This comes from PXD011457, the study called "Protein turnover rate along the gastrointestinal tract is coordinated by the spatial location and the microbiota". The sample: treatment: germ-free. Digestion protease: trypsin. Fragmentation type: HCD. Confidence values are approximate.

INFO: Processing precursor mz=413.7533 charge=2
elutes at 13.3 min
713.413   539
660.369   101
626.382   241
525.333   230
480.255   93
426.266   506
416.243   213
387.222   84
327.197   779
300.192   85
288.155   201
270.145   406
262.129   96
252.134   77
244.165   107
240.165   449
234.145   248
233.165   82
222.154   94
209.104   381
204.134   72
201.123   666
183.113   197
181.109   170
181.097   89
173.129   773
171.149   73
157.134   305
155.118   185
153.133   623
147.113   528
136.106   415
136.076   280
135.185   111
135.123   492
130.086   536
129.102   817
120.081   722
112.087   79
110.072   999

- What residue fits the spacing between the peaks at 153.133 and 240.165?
  Gap: 87.032 | Match: serine (S) | Residue mass: 87.032

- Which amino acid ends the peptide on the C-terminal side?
  It is lysine (K).

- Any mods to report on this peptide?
  Reportable modification: yes; a heavy SILAC label on K8.

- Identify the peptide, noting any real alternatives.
  ISTVVSSK[+6.0201] (confidence 99%)

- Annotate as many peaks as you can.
  327.197 is y3, 173.129 is a2, 201.123 is b2, 153.133 is y1, 713.413 is y7, 426.266 is y4, 135.123 is y1-H2O, 240.165 is y2, 136.106 is y1-NH3, 270.145 is int(STV-H2O), 626.382 is y6, 525.333 is y5, 288.155 is int(STV), 183.113 is b2-H2O, 222.154 is y2-H2O, 300.192 is int(TVV), 387.222 is int(STVV)

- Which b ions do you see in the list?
  b2.